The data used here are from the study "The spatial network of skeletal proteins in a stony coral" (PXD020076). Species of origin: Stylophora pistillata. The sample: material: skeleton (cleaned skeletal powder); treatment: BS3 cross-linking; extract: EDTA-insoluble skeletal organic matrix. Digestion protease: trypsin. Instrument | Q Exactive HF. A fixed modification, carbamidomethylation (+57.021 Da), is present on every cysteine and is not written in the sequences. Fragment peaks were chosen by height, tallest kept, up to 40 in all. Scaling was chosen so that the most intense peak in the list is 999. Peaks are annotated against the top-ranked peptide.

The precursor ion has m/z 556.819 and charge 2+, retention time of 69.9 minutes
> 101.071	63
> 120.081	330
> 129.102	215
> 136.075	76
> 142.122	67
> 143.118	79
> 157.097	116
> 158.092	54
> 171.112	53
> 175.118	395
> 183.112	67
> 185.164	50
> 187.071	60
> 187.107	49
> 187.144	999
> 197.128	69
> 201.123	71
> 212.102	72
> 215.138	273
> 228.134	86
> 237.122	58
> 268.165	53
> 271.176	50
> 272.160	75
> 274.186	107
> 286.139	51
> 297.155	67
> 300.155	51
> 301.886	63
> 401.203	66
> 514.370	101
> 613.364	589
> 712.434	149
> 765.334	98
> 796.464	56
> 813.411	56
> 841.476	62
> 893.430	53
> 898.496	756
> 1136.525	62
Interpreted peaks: 175.118 -> y1, 274.186 -> y2, 613.364 -> y5, 712.434 -> y6, 841.476 -> y7, 898.496 -> y8, 215.138 -> b2, 272.160 -> b3, 401.203 -> b4, 158.092 -> y1-NH3, 197.128 -> b2-H2O, 187.144 -> a2, 143.118 -> internal LG-CO, 171.112 -> internal LG, 187.071 -> internal GQ(+0.98), 286.139 -> internal GQ(+0.98)V, 300.155 -> internal LGQ(+0.98)
Proposed peptides:
1. TLGQ(+0.98)VPIEVR (0.99)
Mods: deamidation on Q4; Elemental formula: C49H85N13O16; Theoretical neutral mass: 1111.6237 Da; Protein match: CD109 antigen (CD109, A0A2B4SN98); Protein positions: 861-870; Order taken from the database: T1-L2, P6-E8